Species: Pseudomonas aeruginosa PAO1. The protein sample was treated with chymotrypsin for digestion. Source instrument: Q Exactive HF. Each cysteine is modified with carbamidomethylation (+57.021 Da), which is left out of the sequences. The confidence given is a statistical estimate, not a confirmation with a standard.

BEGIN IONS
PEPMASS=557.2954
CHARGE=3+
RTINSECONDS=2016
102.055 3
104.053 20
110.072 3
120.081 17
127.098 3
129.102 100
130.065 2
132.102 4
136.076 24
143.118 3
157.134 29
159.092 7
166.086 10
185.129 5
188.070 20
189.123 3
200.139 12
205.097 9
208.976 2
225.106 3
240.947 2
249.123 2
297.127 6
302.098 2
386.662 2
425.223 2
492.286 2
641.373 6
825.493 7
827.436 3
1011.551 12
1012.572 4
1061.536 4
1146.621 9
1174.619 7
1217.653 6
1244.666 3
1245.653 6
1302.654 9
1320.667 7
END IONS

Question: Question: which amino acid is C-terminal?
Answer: Phenylalanine, written F.

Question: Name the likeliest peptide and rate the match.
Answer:
#1 ALKRIQDGEYAKMF	0.99

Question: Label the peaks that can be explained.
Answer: y1 = 166.086 | y2 = 297.127 | y3 = 425.223 | b2 = 185.129 | b7 = 825.493 | b9 = 1011.551 | b10 = 1174.619 | b11 = 1245.653 | a2 = 157.134 | a10 = 1146.621 | int DGE = 302.098 | immonium E = 102.055 | immonium M = 104.053 | immonium F = 120.081 | immonium Y = 136.076

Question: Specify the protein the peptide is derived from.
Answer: Ketol-acid reductoisomerase (NADP(+)) (ilvC, Q9HVA2), residues 277 to 290.

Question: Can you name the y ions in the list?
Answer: y1, y2 and y3.